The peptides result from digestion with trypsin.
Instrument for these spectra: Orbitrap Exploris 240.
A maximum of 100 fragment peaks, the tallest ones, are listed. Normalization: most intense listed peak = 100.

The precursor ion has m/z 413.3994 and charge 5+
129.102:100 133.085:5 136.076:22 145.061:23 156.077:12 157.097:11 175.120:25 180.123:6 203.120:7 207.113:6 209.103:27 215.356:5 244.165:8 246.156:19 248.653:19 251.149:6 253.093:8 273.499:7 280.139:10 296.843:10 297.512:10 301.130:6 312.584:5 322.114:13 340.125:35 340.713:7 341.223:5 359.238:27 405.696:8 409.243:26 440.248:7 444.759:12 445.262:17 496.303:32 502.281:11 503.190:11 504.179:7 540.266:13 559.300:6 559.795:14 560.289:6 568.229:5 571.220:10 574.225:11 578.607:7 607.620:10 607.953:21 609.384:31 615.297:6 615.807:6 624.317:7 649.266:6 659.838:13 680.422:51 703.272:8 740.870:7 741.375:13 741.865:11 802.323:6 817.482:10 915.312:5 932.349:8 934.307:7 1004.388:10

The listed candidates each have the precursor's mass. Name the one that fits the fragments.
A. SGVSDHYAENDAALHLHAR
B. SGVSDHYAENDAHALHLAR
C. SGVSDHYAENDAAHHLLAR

The peptide is SGVSDHYAENDAHALHLAR (B). Matched b and y ion counts: 12 for A, 17 for B and 13 for C.

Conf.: 99%
Annotation: 136.076 imm Y; 145.061 b2; 175.120 y1; 180.123 y3²⁺; 246.156 y2; 248.653 y4²⁺; 280.139 AHA internal; 296.843 y8³⁺; 322.114 SDH-H2O internal; 340.125 SDH internal; 340.713 y6²⁺; 359.238 y3; 409.243 y7²⁺; 444.759 y8²⁺; 496.303 y4; 502.281 y9²⁺; 503.190 SDHY internal; 559.300 y10²⁺; 609.384 y5; 615.297 y11-NH3²⁺; 680.422 y6; 740.870 y13²⁺; 817.482 y7